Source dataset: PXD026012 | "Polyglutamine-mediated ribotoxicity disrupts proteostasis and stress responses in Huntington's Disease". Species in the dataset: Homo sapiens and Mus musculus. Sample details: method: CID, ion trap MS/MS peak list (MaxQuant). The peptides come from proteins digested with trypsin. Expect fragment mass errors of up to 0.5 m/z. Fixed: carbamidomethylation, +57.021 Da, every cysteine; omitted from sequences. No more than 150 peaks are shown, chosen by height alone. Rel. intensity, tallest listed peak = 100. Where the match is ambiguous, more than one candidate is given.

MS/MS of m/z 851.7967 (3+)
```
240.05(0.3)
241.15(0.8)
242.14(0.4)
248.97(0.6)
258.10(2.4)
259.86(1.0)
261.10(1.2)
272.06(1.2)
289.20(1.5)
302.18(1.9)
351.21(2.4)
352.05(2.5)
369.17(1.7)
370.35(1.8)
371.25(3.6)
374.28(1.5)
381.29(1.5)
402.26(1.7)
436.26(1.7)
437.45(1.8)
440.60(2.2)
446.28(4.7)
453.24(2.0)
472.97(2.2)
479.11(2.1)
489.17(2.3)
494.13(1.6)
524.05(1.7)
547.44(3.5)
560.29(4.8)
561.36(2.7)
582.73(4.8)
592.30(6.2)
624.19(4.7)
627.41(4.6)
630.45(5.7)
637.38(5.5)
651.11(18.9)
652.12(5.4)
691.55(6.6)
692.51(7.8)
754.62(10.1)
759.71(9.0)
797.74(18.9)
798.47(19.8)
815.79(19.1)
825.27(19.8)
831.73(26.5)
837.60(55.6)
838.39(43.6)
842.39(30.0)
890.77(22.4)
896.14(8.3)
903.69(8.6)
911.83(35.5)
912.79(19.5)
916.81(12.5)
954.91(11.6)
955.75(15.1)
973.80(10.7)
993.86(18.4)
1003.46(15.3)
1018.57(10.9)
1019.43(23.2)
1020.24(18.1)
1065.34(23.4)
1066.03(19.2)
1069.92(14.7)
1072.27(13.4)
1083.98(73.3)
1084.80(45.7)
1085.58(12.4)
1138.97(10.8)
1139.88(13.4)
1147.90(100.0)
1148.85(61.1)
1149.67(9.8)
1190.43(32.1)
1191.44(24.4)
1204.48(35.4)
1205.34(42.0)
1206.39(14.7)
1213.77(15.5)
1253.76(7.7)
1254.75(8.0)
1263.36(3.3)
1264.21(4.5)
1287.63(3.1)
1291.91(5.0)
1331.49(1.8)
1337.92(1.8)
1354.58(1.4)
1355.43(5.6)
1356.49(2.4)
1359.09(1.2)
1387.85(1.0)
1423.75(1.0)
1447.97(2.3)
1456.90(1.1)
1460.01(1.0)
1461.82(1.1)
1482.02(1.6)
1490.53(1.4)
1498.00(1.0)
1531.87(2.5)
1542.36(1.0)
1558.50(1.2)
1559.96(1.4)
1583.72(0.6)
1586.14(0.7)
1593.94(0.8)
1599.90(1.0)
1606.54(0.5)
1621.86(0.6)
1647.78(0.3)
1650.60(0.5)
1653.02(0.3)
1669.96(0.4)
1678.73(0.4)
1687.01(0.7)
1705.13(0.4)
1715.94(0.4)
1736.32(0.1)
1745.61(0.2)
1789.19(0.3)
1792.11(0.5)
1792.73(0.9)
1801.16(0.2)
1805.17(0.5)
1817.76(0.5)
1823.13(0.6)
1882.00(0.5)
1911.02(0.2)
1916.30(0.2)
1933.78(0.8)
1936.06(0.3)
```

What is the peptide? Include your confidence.
[Carbamyl]-FCQLLWRPRPPTLLSQEQIK, 0.85

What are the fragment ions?
- y11, 1253.76
- y17^3, 692.51
- b2, 351.21
- b3, 479.11
- b4, 592.30
- b6^2, 446.28
- b9^2, 651.11
- b12^2, 798.47
- b14^2, 911.83
- b15^2, 954.91
- b17^2, 1083.98
- b18^2, 1147.90
- b19^2, 1204.48
- y3-NH3, 371.25
- b16^2 or a7, 1019.43
- b18-H2O^2 or b18-NH3^2, 1138.97

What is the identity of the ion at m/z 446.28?
m/z 446.28 is due to b6^2, that is, the first 6 residues (FCQLLW), charge 2+.

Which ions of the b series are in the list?
b2, b3, b4, b6, b9, b12, b14, b15, b17, b18 and b19.

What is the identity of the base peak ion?
The ion at m/z 1147.90 is b18^2, corresponding to the first 18 residues (FCQLLWRPRPPTLLSQEQ), charge 2+.

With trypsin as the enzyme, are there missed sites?
None present.